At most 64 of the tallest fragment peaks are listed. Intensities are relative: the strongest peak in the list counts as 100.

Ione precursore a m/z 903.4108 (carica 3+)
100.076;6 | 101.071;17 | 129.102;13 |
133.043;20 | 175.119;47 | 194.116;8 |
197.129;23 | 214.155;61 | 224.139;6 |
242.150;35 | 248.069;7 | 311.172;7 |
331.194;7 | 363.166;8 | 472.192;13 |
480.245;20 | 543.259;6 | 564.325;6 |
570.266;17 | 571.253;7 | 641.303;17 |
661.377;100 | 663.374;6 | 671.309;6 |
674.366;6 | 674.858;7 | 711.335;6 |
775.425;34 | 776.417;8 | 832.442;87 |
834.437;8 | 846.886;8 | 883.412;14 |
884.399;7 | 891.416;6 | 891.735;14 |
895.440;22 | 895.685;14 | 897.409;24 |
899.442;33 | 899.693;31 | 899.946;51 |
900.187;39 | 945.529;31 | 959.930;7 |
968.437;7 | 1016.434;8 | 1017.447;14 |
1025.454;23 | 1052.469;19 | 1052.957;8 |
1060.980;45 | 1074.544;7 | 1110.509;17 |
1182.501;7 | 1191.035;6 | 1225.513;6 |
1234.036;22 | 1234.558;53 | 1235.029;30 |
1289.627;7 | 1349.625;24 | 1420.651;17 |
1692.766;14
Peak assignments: 564.325: y4, 661.377: y5, 331.194: y5 2+, 775.425: y6, 832.442: y7, 945.529: y8, 1349.625: y11, 1420.651: y12, 1692.766: y15, 846.886: y15 2+, 968.437: y17 2+, 1025.454: y18 2+, 1060.980: y19 2+, 1110.509: y20 2+, 1234.036: y22 2+, 242.150: b2, 1016.434: b9, 959.930: y17-NH3 2+, 1052.469: y19-NH3 2+, 1225.513: y22-NH3 2+, 224.139: b2-H2O, 311.172: b3-H2O, 472.192: b4-NH3, 570.266: b5-H2O, 571.253: b5-NH3, 641.303: b6-H2O, 883.412: b8-H2O, 884.399: b8-NH3, 101.071: a1, 214.155: a2, 897.409: precursor-H2O 3+, 248.069: int. SC[+57.0215], 133.043: immonium C(cam)
Sequence: QLSC[+57.0215]VANQN[+0.9840]GSQADC[+57.0215]ELGNPFKRN (confidence 95%)
Chemical formula: C109H174N36O41S2
Monoisotopic mass: 2707.2079 Da
Precursor error: +1.0 ppm
Share of listed intensity explained: 59%
Organism: Homo sapiens
Precursor neutral mass: 2707.211 Da
Stretches of unproven order: Q1-L2, S3-C4, Q8-N9, G10-Q12, D14-E16, F21-N24

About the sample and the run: Organism(s): Homo sapiens. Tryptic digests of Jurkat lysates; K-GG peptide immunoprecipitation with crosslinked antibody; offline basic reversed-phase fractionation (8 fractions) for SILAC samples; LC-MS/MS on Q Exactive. Conditions of this sample: strain: Jurkat; extract: K-GG peptide immunoprecipitation; method: SILAC triple labelling (light/medium/heavy), basic reversed-phase fractionation; fraction: basic reversed-phase fraction 6. Frag. method: HCD.